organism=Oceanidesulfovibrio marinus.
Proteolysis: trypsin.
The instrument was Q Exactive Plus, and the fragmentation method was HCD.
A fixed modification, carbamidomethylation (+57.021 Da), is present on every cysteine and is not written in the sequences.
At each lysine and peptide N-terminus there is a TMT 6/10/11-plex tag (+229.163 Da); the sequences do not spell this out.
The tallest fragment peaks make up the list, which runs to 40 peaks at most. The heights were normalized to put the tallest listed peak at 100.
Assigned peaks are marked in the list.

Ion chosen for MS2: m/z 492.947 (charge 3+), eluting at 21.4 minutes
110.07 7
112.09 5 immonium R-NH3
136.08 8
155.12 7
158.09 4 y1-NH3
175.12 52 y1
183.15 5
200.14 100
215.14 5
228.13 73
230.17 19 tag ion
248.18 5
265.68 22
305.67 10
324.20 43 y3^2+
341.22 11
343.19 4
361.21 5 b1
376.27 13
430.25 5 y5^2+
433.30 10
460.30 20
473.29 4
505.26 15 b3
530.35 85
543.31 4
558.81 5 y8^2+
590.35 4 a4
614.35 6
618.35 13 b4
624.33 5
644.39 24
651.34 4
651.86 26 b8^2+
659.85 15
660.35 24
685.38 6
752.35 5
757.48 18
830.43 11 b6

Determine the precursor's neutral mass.
The calculation (m/z − 1.00728) × 3 returns 1475.819 Da.

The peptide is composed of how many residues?
9 residues.

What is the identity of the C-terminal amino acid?
R, that is, arginine.

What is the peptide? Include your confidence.
#1 MSGLPDKDR, probability 99%

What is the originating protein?
FAD-binding oxidoreductase (E8L03_19270, A0ABX6NJS6), residues 709 to 717; it is shared, with other genes numbering 1.

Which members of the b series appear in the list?
b1, b3, b4, b6 and b8.

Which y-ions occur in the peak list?
y1, y3, y5 and y8.

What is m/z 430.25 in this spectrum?
Peak m/z 430.25 -> y5^2+: the last 5 residues (PDKDR), charge 2+.